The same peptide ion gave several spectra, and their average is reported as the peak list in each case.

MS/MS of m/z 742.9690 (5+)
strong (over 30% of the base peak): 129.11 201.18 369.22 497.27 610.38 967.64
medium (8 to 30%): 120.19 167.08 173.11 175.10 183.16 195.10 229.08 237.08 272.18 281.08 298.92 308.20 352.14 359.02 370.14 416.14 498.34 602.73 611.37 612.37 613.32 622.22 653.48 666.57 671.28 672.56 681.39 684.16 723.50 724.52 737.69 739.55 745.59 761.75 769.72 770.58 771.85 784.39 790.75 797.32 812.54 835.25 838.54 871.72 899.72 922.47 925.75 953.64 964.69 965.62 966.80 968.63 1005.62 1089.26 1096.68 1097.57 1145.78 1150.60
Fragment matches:
175.10,y(1) +R
272.18,y(2) +P
369.22,y(3) +P
497.27,y(4) +Q
610.38,y(5) +I
723.50,y(6) +L
838.54,y(7) +D
1096.68,y(9) +EE
229.08,b(2) +EV
812.54,b(7)
925.75,b(18)(2+)
201.18,a(2)
671.28,a(6)
784.39,a(7)
739.55,precursor-18(5+)
120.19,immonium F
370.14,y(3) iso1
498.34,y(4) iso1
1097.57,y(9) iso1
Interpretation: EVFEGHLGGRPN[Deamidated]QIGDAAGHEGASVKEEDLIQPPR (50%); alternatively EVFEGHLGGRPNQ[Deamidated]IGDAAGHEGASVKEEDLIQPPR (30%); alternatively EVFEGHLGGRPNQIGDAAGHEGASVKEEDLIQ[Deamidated]PPR (15%)
The fragments leave the site open.
Protein: Malate synthase, glyoxysomal (LIP, P49081) | Protein's organism: Zea mays

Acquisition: Organism of origin: Zea mays. For these spectra the fragmentation method was HCD. Fragments were measured at unit resolution, so match them within 0.5 m/z.